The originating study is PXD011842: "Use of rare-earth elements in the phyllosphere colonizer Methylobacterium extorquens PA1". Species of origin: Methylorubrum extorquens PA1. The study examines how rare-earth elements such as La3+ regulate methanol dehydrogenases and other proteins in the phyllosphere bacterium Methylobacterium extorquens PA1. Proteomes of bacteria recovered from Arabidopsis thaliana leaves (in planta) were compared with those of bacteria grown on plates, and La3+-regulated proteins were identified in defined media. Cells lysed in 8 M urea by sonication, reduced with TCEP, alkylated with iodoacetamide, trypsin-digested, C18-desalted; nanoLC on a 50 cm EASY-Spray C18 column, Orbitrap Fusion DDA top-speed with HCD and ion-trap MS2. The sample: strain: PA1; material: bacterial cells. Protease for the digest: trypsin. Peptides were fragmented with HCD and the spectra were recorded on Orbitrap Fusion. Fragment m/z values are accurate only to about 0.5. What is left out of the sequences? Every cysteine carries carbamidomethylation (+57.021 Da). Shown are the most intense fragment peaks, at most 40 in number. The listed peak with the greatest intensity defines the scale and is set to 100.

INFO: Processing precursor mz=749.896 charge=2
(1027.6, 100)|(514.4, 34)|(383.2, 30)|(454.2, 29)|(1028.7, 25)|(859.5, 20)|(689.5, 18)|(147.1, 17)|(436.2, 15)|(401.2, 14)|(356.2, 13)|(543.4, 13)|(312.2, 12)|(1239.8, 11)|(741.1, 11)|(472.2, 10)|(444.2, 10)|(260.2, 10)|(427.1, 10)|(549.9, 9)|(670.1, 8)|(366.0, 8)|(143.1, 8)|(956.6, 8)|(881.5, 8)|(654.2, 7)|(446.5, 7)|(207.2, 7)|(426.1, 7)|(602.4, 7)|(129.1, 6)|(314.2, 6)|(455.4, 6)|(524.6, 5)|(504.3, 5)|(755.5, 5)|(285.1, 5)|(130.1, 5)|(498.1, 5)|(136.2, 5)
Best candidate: AASGGGAPAGLSLDQVK, 90%
Formula: C63H107N19O23
Theoretical neutral mass: 1497.7787 Da
Explained intensity: 69%
Cleavages seen: 7 of 16
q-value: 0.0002
Residues the ladder does not order: S3-G6, P8-A9, G10-L11, L13-V16
Explained peaks: y1-H2O = 129.1; b2 = 143.1; y1 = 147.1; y3-H2O = 356.2; b6-H2O = 383.2; b6 = 401.2; a7 = 444.2; b7-H2O = 454.2; b7 = 472.2; y10++ = 514.4; y11++ = 549.9; y5 = 602.4; y15-H2O++ = 670.1; y6 = 689.5; p-H2O++ = 741.1; y8 = 859.5; y10 = 1027.6; y10 isotope = 1028.7